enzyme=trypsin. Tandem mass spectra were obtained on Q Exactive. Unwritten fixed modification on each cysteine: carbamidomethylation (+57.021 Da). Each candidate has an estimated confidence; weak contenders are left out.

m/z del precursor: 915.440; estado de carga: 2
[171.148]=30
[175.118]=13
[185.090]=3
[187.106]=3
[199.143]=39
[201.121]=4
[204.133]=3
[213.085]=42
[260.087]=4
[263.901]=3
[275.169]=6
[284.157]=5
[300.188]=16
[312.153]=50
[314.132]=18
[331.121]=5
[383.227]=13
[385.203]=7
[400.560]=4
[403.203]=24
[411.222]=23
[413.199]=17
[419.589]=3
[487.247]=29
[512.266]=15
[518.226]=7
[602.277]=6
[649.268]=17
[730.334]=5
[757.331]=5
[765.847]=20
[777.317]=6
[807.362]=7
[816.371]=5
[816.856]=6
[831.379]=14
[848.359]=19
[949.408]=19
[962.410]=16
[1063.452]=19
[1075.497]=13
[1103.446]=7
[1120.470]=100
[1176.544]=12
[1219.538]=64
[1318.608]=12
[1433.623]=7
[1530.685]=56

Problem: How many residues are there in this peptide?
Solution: The peptide is 17 residues long.

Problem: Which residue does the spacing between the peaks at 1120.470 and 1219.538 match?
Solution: Taking the difference yields 99.068, in agreement with valine (V), residue mass 99.068.

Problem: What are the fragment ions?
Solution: 175.118 -> y1 +R, 403.203 -> y3 +NN, 518.226 -> y4 +D, 649.268 -> y5 +M, 777.317 -> y6 +Q, 848.359 -> y7 +A, 949.408 -> y8 +T, 1063.452 -> y9 +N, 1120.470 -> y10 +G, 1219.538 -> y11 +V, 1318.608 -> y12 +V, 1433.623 -> y13 +D, 1530.685 -> y14 +P, 765.847 -> y14^2+, 816.371 -> y15^2+ +T, 199.143 -> b2 +VV, 300.188 -> b3 +T, 512.266 -> b5 +PD, 1103.446 -> y10-17, 757.331 -> y14-17^2+, 807.362 -> y15-18^2+, 171.148 -> a2, 185.090 -> int(PD-28), 201.121 -> int(VT), 213.085 -> int(PD), 312.153 -> int(PDV), 314.132 -> int(TPD), 411.222 -> int(PDVV), 413.199 -> int(VTPD)

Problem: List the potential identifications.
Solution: VVTPDVVGNTAQMDNNR
Certainty: 0.99
Apparently also in the isolation window: ASGDYCTIMTQDPDAGK, charge 2, m/z 915.38; its peaks: 204.133 -> y2, 275.169 -> y3, 331.121 -> b4, 487.247 -> y5, 602.277 -> y6, 730.334 -> y7, 831.379 -> y8, 1075.497 -> y10, 1176.544 -> y11